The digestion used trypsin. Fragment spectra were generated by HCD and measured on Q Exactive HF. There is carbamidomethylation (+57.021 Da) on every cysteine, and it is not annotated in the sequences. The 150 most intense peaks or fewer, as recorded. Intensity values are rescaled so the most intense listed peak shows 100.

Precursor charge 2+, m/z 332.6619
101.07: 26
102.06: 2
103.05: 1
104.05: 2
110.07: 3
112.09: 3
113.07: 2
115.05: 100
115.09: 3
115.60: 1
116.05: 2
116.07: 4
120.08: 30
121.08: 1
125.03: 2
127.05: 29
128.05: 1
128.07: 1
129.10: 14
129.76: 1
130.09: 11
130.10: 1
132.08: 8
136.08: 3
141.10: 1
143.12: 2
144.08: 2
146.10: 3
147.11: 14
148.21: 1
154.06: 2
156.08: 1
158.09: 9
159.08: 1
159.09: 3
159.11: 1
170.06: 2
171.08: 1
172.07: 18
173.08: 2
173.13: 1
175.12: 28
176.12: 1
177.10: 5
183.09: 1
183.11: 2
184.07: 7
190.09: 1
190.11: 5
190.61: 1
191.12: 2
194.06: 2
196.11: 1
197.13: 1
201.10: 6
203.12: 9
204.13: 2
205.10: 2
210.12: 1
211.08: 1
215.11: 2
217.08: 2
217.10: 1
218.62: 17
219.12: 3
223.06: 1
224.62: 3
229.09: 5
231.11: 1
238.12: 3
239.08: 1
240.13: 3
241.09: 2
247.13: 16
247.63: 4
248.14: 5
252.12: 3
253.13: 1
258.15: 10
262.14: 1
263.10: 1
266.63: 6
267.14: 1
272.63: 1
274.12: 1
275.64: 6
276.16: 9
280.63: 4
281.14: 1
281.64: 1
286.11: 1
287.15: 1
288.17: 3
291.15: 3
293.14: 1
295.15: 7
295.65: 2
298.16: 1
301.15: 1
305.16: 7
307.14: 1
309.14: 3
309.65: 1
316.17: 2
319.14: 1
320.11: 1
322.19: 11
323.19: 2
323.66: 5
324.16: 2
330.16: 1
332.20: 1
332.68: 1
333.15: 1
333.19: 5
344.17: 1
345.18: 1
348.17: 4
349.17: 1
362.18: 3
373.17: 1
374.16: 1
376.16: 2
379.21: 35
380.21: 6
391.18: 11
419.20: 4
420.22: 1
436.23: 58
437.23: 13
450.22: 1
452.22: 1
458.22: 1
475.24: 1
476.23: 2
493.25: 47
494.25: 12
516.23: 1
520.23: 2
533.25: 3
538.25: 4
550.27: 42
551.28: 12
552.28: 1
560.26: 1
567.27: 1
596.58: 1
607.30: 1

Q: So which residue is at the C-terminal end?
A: Arginine [R].

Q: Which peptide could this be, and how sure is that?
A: GGGGGGFR
Confidence: 0.90
Alternatives: none found

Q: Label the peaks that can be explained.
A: 112.09 [imm(R-NH3)], 115.05 [b2], 116.05 [b2 isotope], 120.08 [imm(F)], 121.08 [imm(F) isotope], 144.08 [a3], 154.06 [b3-H2O], 158.09 [y1-NH3], 172.07 [b3], 173.08 [b3 isotope], 175.12 [y1], 176.12 [y1 isotope], 177.10 [int GF-CO], 201.10 [a4], 205.10 [int GF], 211.08 [b4-H2O], 218.62 [y4++], 219.12 [y4++ isotope], 229.09 [b4], 247.13 [y5++], 247.63 [y5++ isotope], 275.64 [y6++], 286.11 [b5], 305.16 [y2-NH3], 319.14 [int GGGF], 322.19 [y2], 323.19 [y2 isotope], 323.66 [p-H2O++], 324.16 [p-H2O++ isotope], 362.18 [y3-NH3], 379.21 [y3], 380.21 [y3 isotope], 419.20 [y4-NH3], 436.23 [y4], 437.23 [y4 isotope], 476.23 [y5-NH3], 493.25 [y5], 494.25 [y5 isotope], 533.25 [y6-NH3], 550.27 [y6], 551.28 [y6 isotope], 552.28 [y6 2nd isotope], 607.30 [y7]

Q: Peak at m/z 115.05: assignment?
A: m/z 115.05 is labelled b2, which refers to the first 2 residues (GG), charge 1+.

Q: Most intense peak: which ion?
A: At m/z 115.05 the ion is b2, which denotes the first 2 residues (GG), charge 1+.

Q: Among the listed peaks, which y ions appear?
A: y1, y2, y3, y4, y5, y6 and y7.

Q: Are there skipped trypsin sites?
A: None present.